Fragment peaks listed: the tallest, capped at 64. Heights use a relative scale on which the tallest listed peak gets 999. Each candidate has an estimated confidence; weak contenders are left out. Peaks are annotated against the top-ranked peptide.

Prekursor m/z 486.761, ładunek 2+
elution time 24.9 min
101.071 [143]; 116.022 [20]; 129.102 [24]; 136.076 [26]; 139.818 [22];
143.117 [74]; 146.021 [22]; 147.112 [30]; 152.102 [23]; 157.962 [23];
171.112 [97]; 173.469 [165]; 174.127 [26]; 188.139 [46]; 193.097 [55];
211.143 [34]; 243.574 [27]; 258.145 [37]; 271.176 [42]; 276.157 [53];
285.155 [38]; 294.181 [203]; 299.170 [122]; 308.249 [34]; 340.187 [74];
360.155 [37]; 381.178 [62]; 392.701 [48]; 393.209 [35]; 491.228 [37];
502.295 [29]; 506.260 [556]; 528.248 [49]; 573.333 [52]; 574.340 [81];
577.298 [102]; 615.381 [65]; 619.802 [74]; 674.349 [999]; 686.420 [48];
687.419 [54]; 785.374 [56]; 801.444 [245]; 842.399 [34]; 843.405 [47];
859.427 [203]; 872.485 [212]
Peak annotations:
674.349 y6
506.260 y4
294.181 y2
859.427 y8
101.071 immonium Q
299.170 b3
577.298 y5
171.112 b2
143.117 a2
381.178 PAPD internal
785.374 y7-NH3
528.248 PAPDF internal
392.701 y7-H2O(2+)
271.176 a3
360.155 PDF internal
842.399 y8-NH3
147.112 y1
129.102 y1-H2O
Leading candidate: IGQPAPDFK
Confidence in the match: 99%
Mods: none
Theoretical neutral mass: 971.5076 Da
Protein: thioredoxin-dependent peroxiredoxin (tpx1, B6K010)
Protein positions: 5-13
Protein's organism: Schizosaccharomyces japonicus
Residues the ladder does not order: P6-D7

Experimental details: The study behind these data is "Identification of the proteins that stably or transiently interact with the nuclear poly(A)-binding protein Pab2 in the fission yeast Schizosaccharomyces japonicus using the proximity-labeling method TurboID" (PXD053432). Organism: Schizosaccharomyces japonicus. The enzyme used for digestion was trypsin. The mass spectrometer used was Orbitrap Fusion, with HCD as the fragmentation method.